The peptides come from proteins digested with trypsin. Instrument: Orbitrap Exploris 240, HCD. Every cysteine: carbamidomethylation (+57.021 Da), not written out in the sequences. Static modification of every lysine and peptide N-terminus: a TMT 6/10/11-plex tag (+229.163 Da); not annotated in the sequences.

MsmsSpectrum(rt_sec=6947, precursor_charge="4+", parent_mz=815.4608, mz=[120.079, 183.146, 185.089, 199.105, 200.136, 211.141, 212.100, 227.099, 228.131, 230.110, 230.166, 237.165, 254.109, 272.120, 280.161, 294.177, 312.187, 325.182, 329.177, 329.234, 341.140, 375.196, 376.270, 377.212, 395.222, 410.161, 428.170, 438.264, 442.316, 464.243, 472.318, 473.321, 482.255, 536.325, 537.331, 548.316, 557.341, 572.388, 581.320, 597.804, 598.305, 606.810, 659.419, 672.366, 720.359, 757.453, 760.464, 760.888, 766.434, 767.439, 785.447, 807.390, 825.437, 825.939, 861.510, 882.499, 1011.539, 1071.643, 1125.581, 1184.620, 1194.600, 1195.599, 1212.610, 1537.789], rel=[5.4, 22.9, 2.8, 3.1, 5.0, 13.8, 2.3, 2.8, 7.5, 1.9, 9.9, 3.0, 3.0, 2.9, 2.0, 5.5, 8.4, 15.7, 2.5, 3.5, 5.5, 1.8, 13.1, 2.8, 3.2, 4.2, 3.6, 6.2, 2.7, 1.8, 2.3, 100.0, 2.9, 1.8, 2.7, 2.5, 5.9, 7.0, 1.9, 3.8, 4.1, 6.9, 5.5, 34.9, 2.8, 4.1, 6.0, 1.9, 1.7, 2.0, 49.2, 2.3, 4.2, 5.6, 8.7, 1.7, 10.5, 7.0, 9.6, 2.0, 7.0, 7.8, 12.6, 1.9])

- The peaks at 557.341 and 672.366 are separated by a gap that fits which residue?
  The interval measures 115.025 and matches aspartate (D), residue mass 115.027.

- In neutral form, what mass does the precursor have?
  3257.814 Da, which is the difference m/z − 1.00728 multiplied by 4.

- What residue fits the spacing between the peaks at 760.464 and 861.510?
  The spacing comes out at 101.046. That corresponds to threonine (T), residue mass 101.048.

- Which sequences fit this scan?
  VLDDLPENSPINIVQTPIPITTSVPK
Assignment confidence: 99%
Close rivals: none

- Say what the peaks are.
  376.270 = y1+, 473.321 = y2+, 237.165 = y2++, 572.388 = y3+, 659.419 = y4+, 760.464 = y5+, 861.510 = y6+, 1071.643 = y8+, 536.325 = y8++, 329.234 = b1+, 442.316 = b2+, 557.341 = b3+, 672.366 = b4+, 785.447 = b5+, 882.499 = b6+, 1011.539 = b7+, 1125.581 = b8+, 1212.610 = b9+, 767.439 = b5-H2O+, 1194.600 = b9-H2O+, 757.453 = a5+, 1184.620 = a9+, 183.146 = int. LP-CO, 185.089 = int. SP, 199.105 = int. TP, 200.136 = int. IN-CO, 211.141 = int. LP, 212.100 = int. QT-H2O, 227.099 = int. PE, 228.131 = int. IN, 230.110 = int. QT, 294.177 = int. TPI-H2O, 312.187 = int. TPI, 325.182 = int. PIN, 329.177 = int. VQT, 341.140 = int. PEN, 428.170 = int. PENS, 438.264 = int. PINI, 537.331 = int. PINIV, 230.166 = cleaved tag, 1195.599 = b9-H2O+ isotope